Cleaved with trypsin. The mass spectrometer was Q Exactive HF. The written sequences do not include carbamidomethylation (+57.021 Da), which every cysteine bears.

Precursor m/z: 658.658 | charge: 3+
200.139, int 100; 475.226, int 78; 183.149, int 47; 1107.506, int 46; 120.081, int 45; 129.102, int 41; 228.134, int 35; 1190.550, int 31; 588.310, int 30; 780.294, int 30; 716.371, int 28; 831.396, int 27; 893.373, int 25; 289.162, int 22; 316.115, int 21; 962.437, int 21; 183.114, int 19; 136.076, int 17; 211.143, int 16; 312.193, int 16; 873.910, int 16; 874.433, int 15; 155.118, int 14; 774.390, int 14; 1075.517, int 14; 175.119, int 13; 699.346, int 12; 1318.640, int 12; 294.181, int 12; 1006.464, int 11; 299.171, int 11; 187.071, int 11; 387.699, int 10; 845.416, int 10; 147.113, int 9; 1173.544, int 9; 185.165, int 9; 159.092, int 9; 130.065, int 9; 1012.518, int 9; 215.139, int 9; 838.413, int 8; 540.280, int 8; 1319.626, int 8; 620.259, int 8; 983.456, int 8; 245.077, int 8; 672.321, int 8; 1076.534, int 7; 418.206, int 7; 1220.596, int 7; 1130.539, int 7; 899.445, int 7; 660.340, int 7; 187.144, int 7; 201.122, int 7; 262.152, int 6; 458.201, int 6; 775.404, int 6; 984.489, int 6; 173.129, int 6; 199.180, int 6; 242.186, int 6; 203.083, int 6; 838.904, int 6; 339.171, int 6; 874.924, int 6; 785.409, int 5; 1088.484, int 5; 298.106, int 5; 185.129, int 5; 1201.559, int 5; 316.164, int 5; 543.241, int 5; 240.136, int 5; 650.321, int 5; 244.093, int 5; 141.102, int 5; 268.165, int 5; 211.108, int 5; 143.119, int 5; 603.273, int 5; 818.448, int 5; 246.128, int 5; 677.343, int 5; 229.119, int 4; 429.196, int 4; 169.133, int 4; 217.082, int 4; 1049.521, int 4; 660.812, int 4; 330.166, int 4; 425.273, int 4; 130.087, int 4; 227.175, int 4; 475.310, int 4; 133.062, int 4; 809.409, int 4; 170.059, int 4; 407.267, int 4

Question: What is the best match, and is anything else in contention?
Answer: NLADEIKDLMDQIGEGGR, 99%

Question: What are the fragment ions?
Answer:
* 175.119 = y1+
* 200.139 = a2+
* 211.108 = b2-NH3+
* 228.134 = b2+
* 244.093 = GEG internal
* 289.162 = y3+
* 298.106 = ADE-H2O internal
* 299.171 = b3+
* 316.115 = ADE internal
* 418.206 = y4+
* 429.196 = LADE internal
* 458.201 = y5-NH3+
* 475.226 = y5+
* 543.241 = b5+
* 588.310 = y6+
* 699.346 = y7-NH3+
* 716.371 = y7+
* 831.396 = y8+
* 838.413 = y15++
* 873.910 = y16++
* 899.445 = b8+
* 962.437 = y9+
* 1012.518 = b9+
* 1075.517 = y10+
* 1190.550 = y11+
* 1318.640 = y12+

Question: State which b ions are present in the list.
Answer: b2, b3, b5, b8 and b9.

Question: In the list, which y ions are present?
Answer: y1, y3, y4, y5, y6, y7, y8, y9, y10, y11, y12, y15 and y16.

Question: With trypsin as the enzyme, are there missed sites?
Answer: Missed cleavage count: 1; located after K7.

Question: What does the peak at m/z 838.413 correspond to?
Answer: Peak at m/z 838.413, assigned y15++: the last 15 residues (DEIKDLMDQIGEGGR), charge 2+.